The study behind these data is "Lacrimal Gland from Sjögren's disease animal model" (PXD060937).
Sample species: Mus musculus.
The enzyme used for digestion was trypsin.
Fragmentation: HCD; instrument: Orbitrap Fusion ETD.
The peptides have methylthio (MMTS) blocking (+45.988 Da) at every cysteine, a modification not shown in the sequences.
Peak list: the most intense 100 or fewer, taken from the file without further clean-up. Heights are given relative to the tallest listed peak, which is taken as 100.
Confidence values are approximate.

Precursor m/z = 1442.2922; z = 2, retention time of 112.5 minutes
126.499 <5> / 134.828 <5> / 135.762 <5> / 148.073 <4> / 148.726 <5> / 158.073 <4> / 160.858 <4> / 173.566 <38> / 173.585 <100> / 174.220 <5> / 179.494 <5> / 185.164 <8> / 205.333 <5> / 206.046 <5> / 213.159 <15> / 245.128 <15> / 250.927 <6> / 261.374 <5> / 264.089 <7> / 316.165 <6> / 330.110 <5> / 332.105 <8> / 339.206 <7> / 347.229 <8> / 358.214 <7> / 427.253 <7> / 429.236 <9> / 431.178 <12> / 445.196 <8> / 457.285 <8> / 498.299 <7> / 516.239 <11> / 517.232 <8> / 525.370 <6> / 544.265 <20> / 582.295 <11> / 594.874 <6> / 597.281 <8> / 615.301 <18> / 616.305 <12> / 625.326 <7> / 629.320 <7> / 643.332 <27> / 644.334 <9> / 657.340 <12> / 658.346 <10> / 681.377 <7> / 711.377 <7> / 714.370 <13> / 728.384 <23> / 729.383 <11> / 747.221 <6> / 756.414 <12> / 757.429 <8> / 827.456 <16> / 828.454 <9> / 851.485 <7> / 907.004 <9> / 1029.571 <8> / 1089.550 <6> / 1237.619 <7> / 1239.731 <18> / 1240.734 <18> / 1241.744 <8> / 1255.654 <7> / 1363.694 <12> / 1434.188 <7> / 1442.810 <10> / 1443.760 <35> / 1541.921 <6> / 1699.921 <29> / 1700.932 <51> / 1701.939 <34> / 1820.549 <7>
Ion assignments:
185.164	a2
213.159	b2
316.165	int. APF
347.229	y3
358.214	int. PFI
427.253	b4
429.236	int. LVDT
431.178	int. VDTD
445.196	int. DTDI
625.326	b6-H2O
643.332	b6
644.334	b6 isotope
756.414	b7
827.456	b8
828.454	b8 isotope
907.004	y16^2
1239.731	y11
1240.734	y11 isotope
1241.744	y11 2nd isotope
1699.921	y15
1700.932	y15 isotope
1701.939	y15 2nd isotope
Call: VLVDTDIAPFIPDFTPLQNEVLVSLK
Estimated confidence: 0.90
Also possible: n/a
Modifications: none
Molecular formula: C135H215N29O40
Monoisotopic mass: 2882.5681 Da
Error: +0.6 ppm
Matched intensity: 36%
Backbone bonds with an ion: 9 of 25
Organism: Mus musculus
Measured neutral mass: 2882.570 Da
Order not shown by the fragments: V1-L2, V3-D4, T5-D6, P9-F10, P12-T15, P16-V23, S24-K26